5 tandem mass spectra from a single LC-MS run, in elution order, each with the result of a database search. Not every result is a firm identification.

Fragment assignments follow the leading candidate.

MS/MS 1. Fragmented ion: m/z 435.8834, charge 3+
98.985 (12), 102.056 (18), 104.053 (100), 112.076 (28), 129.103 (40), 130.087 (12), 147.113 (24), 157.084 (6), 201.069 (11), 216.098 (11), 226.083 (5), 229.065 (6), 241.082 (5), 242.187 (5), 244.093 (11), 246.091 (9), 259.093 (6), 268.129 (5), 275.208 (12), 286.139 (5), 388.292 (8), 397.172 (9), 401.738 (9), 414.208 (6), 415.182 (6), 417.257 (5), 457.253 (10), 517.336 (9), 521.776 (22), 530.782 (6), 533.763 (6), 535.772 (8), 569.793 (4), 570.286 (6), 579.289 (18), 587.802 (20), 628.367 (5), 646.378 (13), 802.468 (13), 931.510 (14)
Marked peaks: 102.06 = imm(E); 104.05 = imm(M); 129.10 = y1-H2O; 130.09 = y1-NH3; 147.11 = y1; 216.10 = internal NE-CO; 226.08 = internal NE-H2O; 229.07 = b2-NH3; 241.08 = internal EE-H2O; 242.19 = internal LK; 244.09 = internal NE; 246.09 = b2; 259.09 = internal EE; 268.13 = internal EK[Formyl]-H2O; 275.21 = y2; 286.14 = internal EK[Formyl]; 388.29 = y3; 397.17 = internal EEK[Formyl]-H2O; 401.74 = y6²⁺; 415.18 = internal EEK[Formyl]; 457.25 = y7-H2O²⁺; 517.34 = y4; 521.78 = y8-H2O²⁺; 530.78 = y8²⁺; 579.29 = y9-NH3²⁺; 587.80 = y9²⁺; 628.37 = y5-H2O; 646.38 = y5; 802.47 = y6; 931.51 = y7
Top candidate: MNEEK[Formyl]EELKK
Conf.: good
Mods: formylation on K5 | From protein: TNFAIP3-interacting protein 1 (TNIP1, Q15025) | Position in protein: 483-492 | Residues whose order the peaks leave open: none

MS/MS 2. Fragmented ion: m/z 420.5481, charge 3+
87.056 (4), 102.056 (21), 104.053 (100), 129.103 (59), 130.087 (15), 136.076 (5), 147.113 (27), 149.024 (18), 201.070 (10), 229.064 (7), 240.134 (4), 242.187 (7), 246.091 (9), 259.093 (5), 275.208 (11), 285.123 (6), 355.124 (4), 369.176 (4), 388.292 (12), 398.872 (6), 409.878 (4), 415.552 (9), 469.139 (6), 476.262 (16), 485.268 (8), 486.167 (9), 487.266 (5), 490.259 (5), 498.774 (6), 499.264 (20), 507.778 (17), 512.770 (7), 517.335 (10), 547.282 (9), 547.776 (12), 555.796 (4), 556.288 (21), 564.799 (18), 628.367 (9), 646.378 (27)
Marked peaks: 87.06 = imm(N); 102.06 = imm(E); 104.05 = imm(M); 129.10 = y1-H2O; 130.09 = y1-NH3; 147.11 = y1; 229.06 = b2-NH3; 240.13 = internal E[Dehydrated]K; 242.19 = internal LK; 246.09 = b2; 259.09 = internal EE; 275.21 = y2; 355.12 = internal NEE[Dehydrated]; 369.18 = internal EE[Dehydrated]K; 388.29 = y3; 469.14 = b4-NH3; 486.17 = b4; 498.77 = y8-H2O²⁺; 499.26 = y8-NH3²⁺; 507.78 = y8²⁺; 517.34 = y4; 555.80 = y9-H2O²⁺; 556.29 = y9-NH3²⁺; 564.80 = y9²⁺; 628.37 = y5-H2O; 646.38 = y5
Top candidate: MNEE[Dehydrated]KEELKK
Conf.: tentative
Lower-ranked matches: MNE[Dehydrated]EKEELKK (tentative)
The site of the modification is ambiguous.
From protein: TNFAIP3-interacting protein 1 (TNIP1, Q15025) | Position in protein: 483-492

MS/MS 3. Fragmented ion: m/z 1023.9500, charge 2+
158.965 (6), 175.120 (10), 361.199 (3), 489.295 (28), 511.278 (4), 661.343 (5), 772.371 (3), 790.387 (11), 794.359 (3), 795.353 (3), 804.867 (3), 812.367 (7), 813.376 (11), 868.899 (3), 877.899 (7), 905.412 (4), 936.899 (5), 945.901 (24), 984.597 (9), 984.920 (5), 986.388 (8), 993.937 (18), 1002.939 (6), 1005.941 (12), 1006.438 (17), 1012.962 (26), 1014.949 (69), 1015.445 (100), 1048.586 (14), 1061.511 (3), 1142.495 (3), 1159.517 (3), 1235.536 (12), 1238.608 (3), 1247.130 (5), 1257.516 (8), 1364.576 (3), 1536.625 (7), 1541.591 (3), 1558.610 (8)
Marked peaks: 175.12 = y1; 361.20 = y2; 489.30 = y3; 661.34 = y5; 772.37 = y6-H2O; 790.39 = y6; 804.87 = y12-NH3²⁺; 813.38 = y12²⁺; 868.90 = y13-H2O²⁺; 877.90 = y13²⁺; 905.41 = y7; 936.90 = b14²⁺; 986.39 = b7; 1014.95 = parent-H2O²⁺; 1015.45 = parent-NH3²⁺; 1061.51 = y8; 1142.50 = b8; 1257.52 = b9; 1541.59 = b12-NH3; 1558.61 = b12
Top candidate: YEEHLYERDEGDKWR plus a sodium ion in place of a proton (+21.982 Da), site not determined
Conf.: good
From protein: Glutathione S-transferase class-mu 26 kDa isozyme (P08515) | Position in protein: 28-42

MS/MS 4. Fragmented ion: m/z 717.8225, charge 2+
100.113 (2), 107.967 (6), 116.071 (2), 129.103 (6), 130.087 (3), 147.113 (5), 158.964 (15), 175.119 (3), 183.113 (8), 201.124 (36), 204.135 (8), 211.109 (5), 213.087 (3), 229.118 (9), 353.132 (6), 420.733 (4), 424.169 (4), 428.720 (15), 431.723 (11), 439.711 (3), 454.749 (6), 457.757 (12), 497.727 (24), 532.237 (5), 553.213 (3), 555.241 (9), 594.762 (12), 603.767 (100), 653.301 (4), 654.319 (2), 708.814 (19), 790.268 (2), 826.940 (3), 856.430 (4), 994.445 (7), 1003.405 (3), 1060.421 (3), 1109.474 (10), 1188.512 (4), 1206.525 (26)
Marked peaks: 129.10 = y1-H2O; 130.09 = y1-NH3; 147.11 = y1; 201.12 = a2; 204.14 = y2; 211.11 = b2-H2O; 213.09 = internal PN[+0.9840]; 229.12 = b2; 353.13 = y3; 424.17 = y4; 497.73 = y9²⁺; 553.21 = y5; 555.24 = y10²⁺; 594.76 = y11-H2O²⁺; 603.77 = y11²⁺; 653.30 = y12²⁺; 654.32 = internal PN[+0.9840]GLRD; 708.81 = parent-H2O²⁺; 994.45 = y9; 1109.47 = y10; 1188.51 = y11-H2O; 1206.53 = y11
Top candidate: EVPN[+0.9840]GLRDEAC[+45.9877]GK
Conf.: good
From protein: E3 ubiquitin-protein ligase RNF31 (RNF31, Q96EP0) | Position in protein: 976-988

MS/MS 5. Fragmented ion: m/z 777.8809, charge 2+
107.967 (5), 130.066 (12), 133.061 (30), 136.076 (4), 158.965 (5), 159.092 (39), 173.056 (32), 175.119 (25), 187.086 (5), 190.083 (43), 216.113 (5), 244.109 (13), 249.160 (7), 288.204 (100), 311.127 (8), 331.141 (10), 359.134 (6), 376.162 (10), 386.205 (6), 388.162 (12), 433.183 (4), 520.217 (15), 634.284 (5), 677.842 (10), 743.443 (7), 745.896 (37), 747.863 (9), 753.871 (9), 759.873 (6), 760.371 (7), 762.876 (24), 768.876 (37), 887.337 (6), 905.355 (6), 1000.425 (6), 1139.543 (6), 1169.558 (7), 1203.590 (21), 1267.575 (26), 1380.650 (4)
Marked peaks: none
Top candidate: no peptide assigned

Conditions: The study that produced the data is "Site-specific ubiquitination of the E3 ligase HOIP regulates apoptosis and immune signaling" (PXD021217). This one is from Homo sapiens. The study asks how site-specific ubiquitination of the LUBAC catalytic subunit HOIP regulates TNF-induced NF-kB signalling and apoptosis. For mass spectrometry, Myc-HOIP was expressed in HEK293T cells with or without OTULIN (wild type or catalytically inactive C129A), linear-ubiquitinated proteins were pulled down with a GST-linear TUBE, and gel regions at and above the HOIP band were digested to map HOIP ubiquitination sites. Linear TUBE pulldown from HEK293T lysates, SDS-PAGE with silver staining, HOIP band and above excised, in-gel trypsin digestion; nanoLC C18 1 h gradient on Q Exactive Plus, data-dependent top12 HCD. The sample: strain: HEK293T; material: cells; extract: GST-linear TUBE pulldown, in-gel tryptic digest. enzyme=trypsin. Spectra were acquired by HCD fragmentation.